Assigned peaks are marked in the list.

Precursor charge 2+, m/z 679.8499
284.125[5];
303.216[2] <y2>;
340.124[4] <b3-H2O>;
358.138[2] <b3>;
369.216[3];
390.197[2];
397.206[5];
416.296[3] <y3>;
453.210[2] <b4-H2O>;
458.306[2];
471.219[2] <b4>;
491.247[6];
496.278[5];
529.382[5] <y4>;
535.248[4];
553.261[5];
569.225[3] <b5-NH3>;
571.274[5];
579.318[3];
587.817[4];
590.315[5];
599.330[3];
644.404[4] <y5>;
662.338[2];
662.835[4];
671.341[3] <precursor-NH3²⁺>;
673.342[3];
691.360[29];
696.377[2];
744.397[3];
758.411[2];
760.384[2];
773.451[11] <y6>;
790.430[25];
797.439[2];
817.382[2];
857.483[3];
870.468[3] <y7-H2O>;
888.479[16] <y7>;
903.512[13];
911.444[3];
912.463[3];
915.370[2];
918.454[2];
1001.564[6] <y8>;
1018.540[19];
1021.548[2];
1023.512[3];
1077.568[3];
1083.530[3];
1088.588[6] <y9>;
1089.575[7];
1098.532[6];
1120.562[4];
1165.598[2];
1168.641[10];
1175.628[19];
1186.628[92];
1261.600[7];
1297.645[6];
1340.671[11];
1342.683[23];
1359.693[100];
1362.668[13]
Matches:
  [Formyl]-QNSLDEDLIRK	uncertain, 40%
  something else	uncertain, 60%
Precursor neutral mass: 1357.685 Da

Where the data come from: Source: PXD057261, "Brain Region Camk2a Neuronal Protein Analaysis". Source organism: Mus musculus. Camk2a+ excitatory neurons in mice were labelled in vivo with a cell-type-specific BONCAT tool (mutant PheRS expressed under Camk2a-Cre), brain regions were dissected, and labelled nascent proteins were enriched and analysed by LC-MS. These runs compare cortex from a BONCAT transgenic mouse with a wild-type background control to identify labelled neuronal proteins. Sample details: extract: BONCAT-labelled protein enrichment (DBCO beads). For digestion, trypsin was used. Acquired on timsTOF Pro.